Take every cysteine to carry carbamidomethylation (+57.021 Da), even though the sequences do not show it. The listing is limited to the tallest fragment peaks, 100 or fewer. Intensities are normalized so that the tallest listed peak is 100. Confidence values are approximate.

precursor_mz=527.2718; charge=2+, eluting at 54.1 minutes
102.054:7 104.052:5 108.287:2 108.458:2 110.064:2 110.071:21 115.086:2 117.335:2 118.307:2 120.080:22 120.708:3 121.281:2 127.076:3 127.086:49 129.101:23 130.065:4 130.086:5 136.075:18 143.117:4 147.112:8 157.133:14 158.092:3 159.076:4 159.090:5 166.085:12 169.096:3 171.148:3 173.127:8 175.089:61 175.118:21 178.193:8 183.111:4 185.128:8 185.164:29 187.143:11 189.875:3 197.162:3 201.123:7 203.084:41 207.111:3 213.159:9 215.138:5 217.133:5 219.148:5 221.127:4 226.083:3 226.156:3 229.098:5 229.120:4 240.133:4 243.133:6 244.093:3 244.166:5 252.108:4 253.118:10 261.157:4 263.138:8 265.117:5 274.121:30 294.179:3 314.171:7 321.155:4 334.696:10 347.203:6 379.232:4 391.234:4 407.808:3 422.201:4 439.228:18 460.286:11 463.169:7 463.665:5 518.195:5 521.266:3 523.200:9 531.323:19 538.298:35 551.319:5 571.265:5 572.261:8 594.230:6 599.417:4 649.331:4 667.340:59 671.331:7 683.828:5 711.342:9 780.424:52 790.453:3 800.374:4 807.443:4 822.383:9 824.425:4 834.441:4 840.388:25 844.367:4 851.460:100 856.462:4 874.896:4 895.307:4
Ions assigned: y1 175.118, y3 439.228, y4 538.298, y5 667.340, y6 780.424, y7 851.460, b2 203.084, b3 274.121, y1-NH3 158.092, y2-NH3 321.155, y3-NH3 422.201, y4-NH3 521.266, y5-H2O 649.331, y7-NH3 834.441, a2 175.089, internal-AL-CO 157.133, internal-VT-CO 173.127, internal-VT-H2O 183.111, internal-AL 185.128, internal-VT 201.123, internal-LE-CO 215.138, internal-EV 229.120, internal-LE 243.133, internal-TY 265.117, internal-ALE 314.171, immonium E 102.054, immonium M 104.052, immonium Y 136.075
Match: AMALEVTYR (confident)
Formula: C46H76N12O14S | Precursor mass error: -3.2 ppm | Share of listed intensity explained: 51% | Protein: ATP synthase peripheral stalk subunit b, mitochondrial (ATP5PB, P24539) | Location: 175-183 | Precursor neutral mass: 1052.529 Da | Specificity: one end was not made by the enzyme

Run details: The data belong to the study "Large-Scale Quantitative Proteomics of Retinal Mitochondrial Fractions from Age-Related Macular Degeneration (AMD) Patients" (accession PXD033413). Biological source: Homo sapiens. Conditions of this sample: material: retinal pigment epithelium, organelle-enriched fraction; clinical group: early AMD (Minnesota Grading System stage 2). For digestion, trypsin was used. MS used: Orbitrap Fusion Lumos.